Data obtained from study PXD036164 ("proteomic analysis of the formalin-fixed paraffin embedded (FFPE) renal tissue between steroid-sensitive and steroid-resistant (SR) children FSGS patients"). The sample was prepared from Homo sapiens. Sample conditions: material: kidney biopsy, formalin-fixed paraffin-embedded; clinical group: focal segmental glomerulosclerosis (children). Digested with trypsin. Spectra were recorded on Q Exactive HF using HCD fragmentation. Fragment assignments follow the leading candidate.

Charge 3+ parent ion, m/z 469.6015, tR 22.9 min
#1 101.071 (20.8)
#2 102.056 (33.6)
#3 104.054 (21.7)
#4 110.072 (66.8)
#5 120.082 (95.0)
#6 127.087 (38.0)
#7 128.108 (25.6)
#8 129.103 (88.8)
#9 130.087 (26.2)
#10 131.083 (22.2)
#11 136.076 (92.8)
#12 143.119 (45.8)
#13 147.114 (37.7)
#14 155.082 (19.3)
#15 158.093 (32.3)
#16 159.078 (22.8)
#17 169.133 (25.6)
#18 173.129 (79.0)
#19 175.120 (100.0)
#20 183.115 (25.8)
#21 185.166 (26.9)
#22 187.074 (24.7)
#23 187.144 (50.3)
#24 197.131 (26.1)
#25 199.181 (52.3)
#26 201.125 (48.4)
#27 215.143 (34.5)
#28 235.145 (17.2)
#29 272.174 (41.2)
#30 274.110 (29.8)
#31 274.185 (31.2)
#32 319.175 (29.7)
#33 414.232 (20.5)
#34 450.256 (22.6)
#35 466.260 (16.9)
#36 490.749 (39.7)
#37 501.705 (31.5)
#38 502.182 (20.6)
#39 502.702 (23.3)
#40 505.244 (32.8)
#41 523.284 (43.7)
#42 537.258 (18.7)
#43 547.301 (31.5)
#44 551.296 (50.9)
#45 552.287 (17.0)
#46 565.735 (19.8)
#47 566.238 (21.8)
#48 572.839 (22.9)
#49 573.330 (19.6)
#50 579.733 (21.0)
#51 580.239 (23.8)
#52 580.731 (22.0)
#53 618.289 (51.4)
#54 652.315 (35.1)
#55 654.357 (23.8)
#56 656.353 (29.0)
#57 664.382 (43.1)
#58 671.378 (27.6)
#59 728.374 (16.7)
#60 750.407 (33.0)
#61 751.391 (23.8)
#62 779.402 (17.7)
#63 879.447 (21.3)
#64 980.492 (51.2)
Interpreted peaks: 102.056 = immonium E | 110.072 = immonium H | 158.093 = y_1-NH3 | 173.129 = a_2 | 175.120 = y_1 | 183.115 = b_2-H2O | 201.125 = b_2 | 272.174 = y_2 | 466.260 = y_3 | 490.749 = y_8++ | 523.284 = y_4 | 547.301 = y_9++ | 654.357 = y_11++ | 750.407 = y_6 | 879.447 = y_7 | 980.492 = y_8
Sequence: VTLITENLGH(+57.02)PR (confidence 90%)
Precursor mass error: +10.6 ppm
Share of listed intensity explained: 31%
Bond coverage: 10 of 11
Taxon: Homo sapiens
Order not fixed by the main ion series: N7-L8